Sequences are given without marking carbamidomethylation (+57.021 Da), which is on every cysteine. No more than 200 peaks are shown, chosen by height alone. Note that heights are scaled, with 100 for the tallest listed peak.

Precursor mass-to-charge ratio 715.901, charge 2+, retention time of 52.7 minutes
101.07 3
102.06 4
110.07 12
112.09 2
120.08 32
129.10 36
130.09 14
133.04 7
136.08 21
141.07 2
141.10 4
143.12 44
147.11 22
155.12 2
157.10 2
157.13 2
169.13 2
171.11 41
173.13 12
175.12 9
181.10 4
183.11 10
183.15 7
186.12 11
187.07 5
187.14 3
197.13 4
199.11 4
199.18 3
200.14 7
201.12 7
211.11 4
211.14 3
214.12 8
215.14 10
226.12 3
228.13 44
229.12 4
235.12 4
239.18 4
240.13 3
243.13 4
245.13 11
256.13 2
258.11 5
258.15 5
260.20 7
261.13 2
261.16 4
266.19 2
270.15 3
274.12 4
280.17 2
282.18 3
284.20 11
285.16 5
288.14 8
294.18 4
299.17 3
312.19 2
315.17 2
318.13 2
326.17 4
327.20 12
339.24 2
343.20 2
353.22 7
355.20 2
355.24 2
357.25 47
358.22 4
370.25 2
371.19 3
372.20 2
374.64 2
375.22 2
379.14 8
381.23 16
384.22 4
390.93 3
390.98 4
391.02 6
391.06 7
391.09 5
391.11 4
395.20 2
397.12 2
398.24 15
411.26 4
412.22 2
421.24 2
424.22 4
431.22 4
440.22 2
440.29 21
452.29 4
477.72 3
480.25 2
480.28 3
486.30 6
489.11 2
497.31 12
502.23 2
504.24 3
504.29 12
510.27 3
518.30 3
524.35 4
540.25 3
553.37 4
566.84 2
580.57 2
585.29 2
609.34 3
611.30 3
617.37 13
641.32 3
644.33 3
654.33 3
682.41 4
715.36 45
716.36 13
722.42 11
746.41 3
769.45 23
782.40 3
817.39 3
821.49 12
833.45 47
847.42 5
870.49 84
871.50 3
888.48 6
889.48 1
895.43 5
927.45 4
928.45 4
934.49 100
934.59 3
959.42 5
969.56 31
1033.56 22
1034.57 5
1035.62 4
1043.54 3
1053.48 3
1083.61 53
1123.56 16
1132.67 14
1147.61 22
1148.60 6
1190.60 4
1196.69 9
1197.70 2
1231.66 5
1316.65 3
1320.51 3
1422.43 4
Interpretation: AVINVTSEIM(ox)PLK [0.99]
Matched intensity: 52%
Stretches of unproven order: A1-V2
Interpreted peaks: 147.11 = y1 +K | 260.20 = y2 +L | 357.25 = y3 +P | 504.29 = y4 +M(ox) | 617.37 = y5 +I | 746.41 = y6 +E | 833.45 = y7 +S | 934.49 = y8 +T | 1033.56 = y9 +V | 1147.61 = y10 +N | 171.11 = b2 +AV | 284.20 = b3 +I | 398.24 = b4 +N | 497.31 = b5 +V | 129.10 = y1-H2O | 130.09 = y1-NH3 | 339.24 = y3-H2O | 440.29 = y4-CH4SO | 553.37 = y5-CH4SO | 682.41 = y6-CH4SO | 769.45 = y7-CH4SO | 870.49 = y8-CH4SO | 969.56 = y9-CH4SO | 1083.61 = y10-CH4SO | 1196.69 = y11-CH4SO | 266.19 = b3-H2O | 480.28 = b5-NH3 | 143.12 = a2 | 370.25 = a4 | 315.17 = internal NVT | 318.13 = internal TSE | 327.20 = internal VIN | 431.22 = internal TSEI | 102.06 = imm(E) | 871.50 = y8-CH4SO M+1 | 1034.57 = y9 M+1 | 1197.70 = y11-CH4SO M+1

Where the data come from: Cell pellets lysed in SDS/DTT with heating and sonication, FASP digestion with trypsin, desalted; nanoLC on a 50 cm C18 column with a 90 min gradient; Q Exactive data-dependent top-10 HCD. Experimental condition: organism: Treponema phagedenis; material: cell pellet. Protease: trypsin. The spectra were recorded on Q Exactive.